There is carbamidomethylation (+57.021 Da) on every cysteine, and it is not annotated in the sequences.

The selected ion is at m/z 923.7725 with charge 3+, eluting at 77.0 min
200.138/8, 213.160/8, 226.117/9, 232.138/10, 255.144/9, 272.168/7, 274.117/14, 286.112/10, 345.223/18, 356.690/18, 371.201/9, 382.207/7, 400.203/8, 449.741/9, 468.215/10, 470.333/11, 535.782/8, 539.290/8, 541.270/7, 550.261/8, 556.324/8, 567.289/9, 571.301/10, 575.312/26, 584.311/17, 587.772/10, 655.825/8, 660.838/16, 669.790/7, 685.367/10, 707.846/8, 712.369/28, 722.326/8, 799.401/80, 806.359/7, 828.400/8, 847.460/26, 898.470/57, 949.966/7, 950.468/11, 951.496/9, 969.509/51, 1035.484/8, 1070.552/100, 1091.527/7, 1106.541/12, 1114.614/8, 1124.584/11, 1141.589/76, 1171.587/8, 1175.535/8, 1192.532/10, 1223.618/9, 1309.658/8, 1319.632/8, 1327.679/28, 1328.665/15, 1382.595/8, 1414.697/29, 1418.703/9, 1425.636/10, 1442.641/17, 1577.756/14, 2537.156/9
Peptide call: AKGNNVTDFSGTYSWATAVSHTELGR (prob. 99%)
Precursor error: -7.1 ppm
Share of listed intensity explained: 76%
Bond coverage: 17 of 25
Neutral mass: 2768.296 Da
Order not shown by the fragments: A1-K2, G3-N4, N5-V6, D8-G11, T22-E23, G25-R26
Explained peaks: 1070.552 y10, 799.401 y7, 1141.589 y11, 898.470 y8, 969.509 y9, 1414.697 y13, 712.369 y6, 1327.679 y12, 575.312 y5, 345.223 y3, 356.690 y6++, 584.311 b6, 1442.641 b14, 274.117 internal SW, 1577.756 y14, 1124.584 y11-NH3, 1192.532 b12, 587.772 b12-H2O++, 685.367 b7, 232.138 y2, 286.112 internal GNN, 1425.636 b14-NH3, 468.215 b5-NH3, 571.301 y11++, 371.201 b4, 951.496 y9-H2O, 449.741 y8++, 567.289 b6-NH3, 655.825 y12-NH3++, 535.782 y10++, 200.138 b2, 400.203 y7++, 707.846 y13++, 1309.658 y12-H2O, 1175.535 b12-NH3, 806.359 b15-NH3++, 1091.527 b11, 669.790 b13-NH3++

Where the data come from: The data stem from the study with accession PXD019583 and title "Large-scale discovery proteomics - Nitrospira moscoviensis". Species: Nitrospira moscoviensis. Conditions of this sample: run type: fraction series; strain: M-1; genome: NZ_CP011801.1; material: cells; medium: NOB mineral salts medium with nitrite; setting: membrane bioreactor, steady state; extract: soluble protein fraction, high pH reversed-phase fractionated; fraction: high pH fraction 6. The digest was prepared with trypsin. The mass spectrometer was Q Exactive.